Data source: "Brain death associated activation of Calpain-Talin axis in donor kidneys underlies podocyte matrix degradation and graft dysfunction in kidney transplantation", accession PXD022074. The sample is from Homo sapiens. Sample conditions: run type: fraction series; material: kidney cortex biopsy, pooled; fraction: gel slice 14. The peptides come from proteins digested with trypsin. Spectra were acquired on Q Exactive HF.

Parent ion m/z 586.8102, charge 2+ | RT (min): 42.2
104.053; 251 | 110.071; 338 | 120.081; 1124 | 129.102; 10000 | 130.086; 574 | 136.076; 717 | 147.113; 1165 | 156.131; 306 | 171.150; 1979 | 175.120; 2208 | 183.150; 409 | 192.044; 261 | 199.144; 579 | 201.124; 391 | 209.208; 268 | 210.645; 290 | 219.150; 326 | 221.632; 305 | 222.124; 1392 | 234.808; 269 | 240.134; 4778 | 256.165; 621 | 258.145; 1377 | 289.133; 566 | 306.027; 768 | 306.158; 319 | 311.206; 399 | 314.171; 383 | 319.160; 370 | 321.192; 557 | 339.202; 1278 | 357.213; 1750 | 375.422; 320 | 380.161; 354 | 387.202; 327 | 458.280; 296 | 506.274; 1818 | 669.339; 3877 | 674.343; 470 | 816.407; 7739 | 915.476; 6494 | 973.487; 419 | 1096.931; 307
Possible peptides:
#1 EKVFYSLMR [very high]
PTMs: none
Error: -0.1 ppm
Bond coverage: 6 of 8
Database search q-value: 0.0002
Source protein: Epoxide hydrolase 1 (EPHX1, P07099)
Position in protein: 287-295
Species: Homo sapiens
Residues the ladder does not order: E1-K2, S6-L7
Peak identities:
| m/z | ion |
|---|---|
| 816.407 | y6+ |
| 915.476 | y7+ |
| 240.134 | b2-H2O+ |
| 669.339 | y5+ |
| 175.120 | y1+ |
| 506.274 | y4+ |
| 357.213 | b3+ |
| 258.145 | b2+ |
| 339.202 | b3-H2O+ |
| 120.081 | immonium F |
| 136.076 | immonium Y |
| 289.133 | y2-NH3+ |
| 201.124 | int SL |
| 306.158 | y2+ |
| 104.053 | immonium M |